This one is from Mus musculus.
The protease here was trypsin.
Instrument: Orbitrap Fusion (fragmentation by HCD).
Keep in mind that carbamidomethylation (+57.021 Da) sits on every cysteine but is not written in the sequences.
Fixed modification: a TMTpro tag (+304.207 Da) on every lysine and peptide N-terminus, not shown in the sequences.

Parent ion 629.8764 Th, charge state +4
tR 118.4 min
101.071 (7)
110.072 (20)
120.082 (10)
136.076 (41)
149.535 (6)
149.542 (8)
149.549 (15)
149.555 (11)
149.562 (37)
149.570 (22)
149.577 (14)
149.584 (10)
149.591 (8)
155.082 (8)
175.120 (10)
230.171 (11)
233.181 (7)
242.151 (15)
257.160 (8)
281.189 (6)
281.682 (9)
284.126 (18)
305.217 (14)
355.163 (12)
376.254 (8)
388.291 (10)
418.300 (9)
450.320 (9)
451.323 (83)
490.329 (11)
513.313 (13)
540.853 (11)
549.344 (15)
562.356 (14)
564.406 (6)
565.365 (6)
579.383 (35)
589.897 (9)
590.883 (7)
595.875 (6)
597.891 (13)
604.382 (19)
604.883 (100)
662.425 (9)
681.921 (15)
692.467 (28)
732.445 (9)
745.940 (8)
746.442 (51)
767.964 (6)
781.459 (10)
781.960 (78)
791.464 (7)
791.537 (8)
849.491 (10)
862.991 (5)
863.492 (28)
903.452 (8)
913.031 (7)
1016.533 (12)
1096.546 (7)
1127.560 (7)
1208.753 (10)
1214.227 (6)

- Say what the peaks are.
  m/z 451.323: y1 +K
m/z 579.383: y2 +Q
m/z 692.467: y3 +I
m/z 791.537: y4 +V
m/z 418.300: b1 +L
m/z 490.329: b3^2+ +KE
m/z 540.853: b4^2+ +T
m/z 1208.753: b5 +Q
m/z 604.883: b5^2+
m/z 681.921: b7^2+ +PG
m/z 746.442: b8^2+ +E
m/z 781.960: b9^2+ +A
m/z 863.492: b10^2+ +Y
m/z 913.031: b11^2+ +V
m/z 562.356: y2-17
m/z 281.682: y2-17^2+
m/z 595.875: b5-18^2+
m/z 155.082: internal-PG
m/z 242.151: internal-IQ
m/z 284.126: internal-PGE
m/z 355.163: internal-PGEA
m/z 791.464: internal-KETQ
m/z 101.071: imm Q
m/z 136.076: imm Y
m/z 305.217: cleaved tag

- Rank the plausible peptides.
  LKETQPGEAYVIQK
ID confidence: secure

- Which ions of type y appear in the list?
  y1, y2, y3 and y4.